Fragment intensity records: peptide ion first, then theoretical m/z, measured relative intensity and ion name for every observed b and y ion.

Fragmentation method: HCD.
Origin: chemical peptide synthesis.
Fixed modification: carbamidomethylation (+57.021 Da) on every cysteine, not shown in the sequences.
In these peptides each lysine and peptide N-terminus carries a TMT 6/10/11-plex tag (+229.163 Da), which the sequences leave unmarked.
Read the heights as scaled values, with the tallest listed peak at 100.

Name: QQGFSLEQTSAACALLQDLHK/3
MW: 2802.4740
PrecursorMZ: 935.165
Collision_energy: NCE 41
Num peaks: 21
120.081 13 imm. F
257.171 19 y2^2+
313.713 4 y3^2+
358.229 22 b1
376.276 100 y1
486.287 22 b2
491.798 3 y6^2+
513.335 73 y2
543.309 23 b3
626.419 38 y3
690.377 52 b4
741.446 29 y4
777.409 65 b5
869.504 19 y5
890.493 48 b6
982.588 19 y6
1019.536 53 b7
1095.672 6 y7
1147.594 18 b8
1248.642 6 b9
1406.711 4 b11

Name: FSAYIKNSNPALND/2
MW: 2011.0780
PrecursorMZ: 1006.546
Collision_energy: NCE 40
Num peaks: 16
248.088 10 y2
361.172 5 y3
377.239 33 b1
464.271 34 b2
529.262 9 y5
535.308 47 b3
641.882 17 b7^2+
685.398 22 b8^2+
698.371 62 b4
742.419 100 b9^2+
790.945 16 b10^2+
811.455 26 b5
826.464 18 b11^2+
1168.713 5 b6
1282.756 6 b7
1483.831 5 b9

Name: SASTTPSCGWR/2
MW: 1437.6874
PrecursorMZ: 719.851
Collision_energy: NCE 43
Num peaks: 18
175.119 100 y1
317.202 68 b1
361.198 11 y2
388.239 45 b2
418.220 23 y3
475.271 48 b3
576.319 59 b4
578.250 12 y4
665.282 6 y5
677.367 81 b5
762.335 50 y6
861.452 9 b7
863.383 13 y7
964.431 8 y8
1021.482 5 b8
1051.463 14 y9
1078.504 10 b9
1122.500 14 y10

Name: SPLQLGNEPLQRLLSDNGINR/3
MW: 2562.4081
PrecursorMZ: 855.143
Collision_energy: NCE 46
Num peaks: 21
175.119 84 y1
289.162 15 y2
317.202 100 b1
402.246 6 y3
414.255 10 b2
459.267 70 y4
527.339 60 b3
573.310 95 y5
579.323 3 y10^2+
643.352 1 y11^2+
655.398 71 b4
688.337 7 y6
748.421 10 y13^2+
768.482 11 b5
775.369 14 y7
825.503 13 b6
888.453 11 y8
898.474 2 y16^2+
939.546 11 b7
1001.537 12 y9
1068.589 9 b8